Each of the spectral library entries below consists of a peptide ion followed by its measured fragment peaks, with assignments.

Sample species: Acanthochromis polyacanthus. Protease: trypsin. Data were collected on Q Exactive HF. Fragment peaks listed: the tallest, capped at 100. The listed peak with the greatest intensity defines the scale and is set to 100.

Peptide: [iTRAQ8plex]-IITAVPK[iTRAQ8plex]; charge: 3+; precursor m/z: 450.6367
101.071	1	?
102.055	2	?
104.053	1	?
127.086	2	?
129.102	13	?
130.086	7	?
136.065	1	?
136.076	22	?
139.087	21	?
141.093	6	?
141.103	21	?
143.100	34	?
143.111	2	?
143.119	1	?
144.106	2	?
145.099	5	?
145.110	38	?
147.108	25	?
149.105	1	?
149.117	24	?
153.108	10	?
157.098	7	?
159.104	4	?
160.088	4	?
161.110	11	?
162.094	4	?
163.097	5	?
163.111	2	?
165.118	7	?
166.102	2	?
173.092	4	?
175.119	2	?
183.112	1	?
186.150	1	?
187.126	2	?
188.110	2	?
188.151	4	?
197.092	2	?
197.129	16	?
200.180	2	?
201.105	7	?
201.183	79	?
203.184	12	?
205.191	31	?
205.212	2	?
211.108	5	?
213.114	2	?
215.121	16	?
215.141	2	?
217.082	1	?
218.191	4	?
219.194	100	?
221.194	14	?
223.201	37	?
229.119	2	?
233.131	6	?
257.093	1	?
274.688	15	y2^2
284.179	6	?
304.222	2	?
305.210	43	whole tag
307.714	9	?
310.213	2	?
323.218	1	?
376.246	2	?
388.284	4	?
390.299	9	a1
404.279	4	?
406.297	1	?
413.879	7	?
414.866	43	?
417.293	6	?
418.294	83	b1
431.887	5	?
432.883	13	?
434.293	3	y1-NH3
440.276	2	?
452.317	7	?
468.273	10	?
503.383	1	a2
530.358	4	y2-H2O
531.379	25	b2
538.350	1	?
547.368	5	?
548.369	88	y2
588.405	5	?
613.414	3	?
614.416	48	b3-H2O
618.373	2	?
619.368	1	?
631.430	1	?
632.427	21	b3
659.443	4	?
675.474	4	?
685.452	17	b4-H2O
701.413	2	?
702.453	1	?
703.464	28	b4
703.587	1	?
802.527	2	b5
Probability: 90%

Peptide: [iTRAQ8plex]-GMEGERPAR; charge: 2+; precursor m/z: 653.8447
100.112	4	?
101.071	2	?
101.087	2	?
110.072	16	?
112.087	8	imm. R-NH3
139.086	11	?
141.092	8	?
141.104	12	?
143.100	15	?
145.099	5	?
145.111	15	?
147.108	18	?
149.116	12	?
157.096	6	?
157.108	11	y1-H2O
158.081	8	?
159.104	15	?
160.088	74	?
161.110	15	?
162.095	22	?
163.098	100	?
163.111	9	?
165.117	12	?
166.102	24	?
169.097	2	?
175.119	42	y1
176.115	2	?
187.107	2	?
188.151	2	?
194.124	4	?
201.183	62	?
203.184	15	?
205.190	21	?
219.194	44	?
221.194	11	?
223.201	11	?
241.175	4	?
283.174	5	?
305.210	11	whole tag
321.204	5	?
323.220	34	?
326.181	8	y3-NH3
343.209	31	y3
345.202	2	?
362.231	20	b1
394.256	2	?
442.267	5	?
451.313	8	?
457.292	2	?
465.275	5	a2
482.286	2	y4-NH3
482.741	2	b6^2
493.274	8	b2
499.311	9	y4
529.271	6	?
550.366	7	?
575.792	18	?
591.340	2	?
594.321	4	a3
622.313	17	b3
623.824	8	?
624.324	9	?
625.335	5	?
632.832	6	?
633.344	2	?
644.839	5	precursor-H2O^2
645.329	21	precursor-NH3^2
668.342	2	y6-NH3
679.338	4	b4
685.375	12	y6
780.379	4	a5
808.376	11	b5
846.377	19	?
867.453	2	?
922.457	2	?
932.388	2	?
936.481	2	a6
942.437	9	?
945.446	2	y8
947.452	4	b6-NH3
960.452	6	?
964.477	5	b6
968.412	2	?
984.471	6	?
985.446	18	?
1002.466	18	?
1003.487	10	?
1005.522	4	?
1006.465	3	?
1071.462	2	?
1104.561	7	?
1132.555	6	b8
1144.583	2	?
1145.568	4	?
1148.599	2	?
1149.576	2	?
1150.583	8	?
1160.554	2	?
1162.587	6	?
1166.576	2	?
Probability: 99%

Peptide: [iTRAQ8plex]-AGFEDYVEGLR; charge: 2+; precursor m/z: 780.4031
101.088	4	?
102.055	7	imm. E
112.087	7	imm. R-NH3
136.076	20	imm. Y
139.087	18	?
141.093	7	?
141.104	15	?
143.100	37	?
145.110	38	?
147.108	26	?
149.117	19	?
157.096	9	?
158.093	13	y1-NH3
159.104	6	?
160.087	9	?
161.111	19	?
162.094	4	?
163.099	8	?
163.111	3	?
165.118	10	?
166.102	5	?
173.071	8	?
175.119	53	y1
187.090	5	?
188.110	5	?
188.151	4	?
201.183	100	?
203.184	14	?
205.190	30	?
212.103	5	?
219.194	57	?
221.194	11	?
223.201	16	?
229.119	7	?
255.085	4	?
276.167	4	?
289.162	9	?
305.210	28	whole tag
312.098	5	?
315.134	4	?
326.145	4	?
327.129	4	?
328.197	4	y3-NH3
330.107	4	?
343.174	3	?
345.225	34	y3
348.253	5	a1
376.247	36	b1
390.298	4	?
404.279	5	?
418.296	19	?
419.251	5	?
433.269	11	b2
450.130	5	?
451.316	36	?
457.241	5	y4-NH3
468.270	4	?
474.268	3	y4
531.375	5	?
550.383	6	?
552.346	5	a3
563.752	4	?
580.339	6	b3
593.315	7	?
664.427	8	?
704.824	3	?
709.385	4	b4
713.826	7	?
714.346	5	?
725.828	5	?
726.329	7	?
730.474	3	?
734.837	14	?
736.399	34	y6
738.368	6	?
743.846	8	?
756.384	16	?
768.452	5	?
824.408	17	b5
847.460	5	?
851.424	10	y7
875.516	9	?
876.510	13	?
903.448	20	?
980.458	5	y8
987.474	9	b6
1002.514	6	?
1086.539	5	b7
1109.545	6	?
1128.539	4	?
1131.558	6	?
1184.555	20	y10
1215.578	4	b8
1238.568	3	?
1255.594	53	?
1272.600	4	b9
1341.619	9	?
1397.673	7	?
1415.693	11	?
1419.699	4	?
Probability: 99%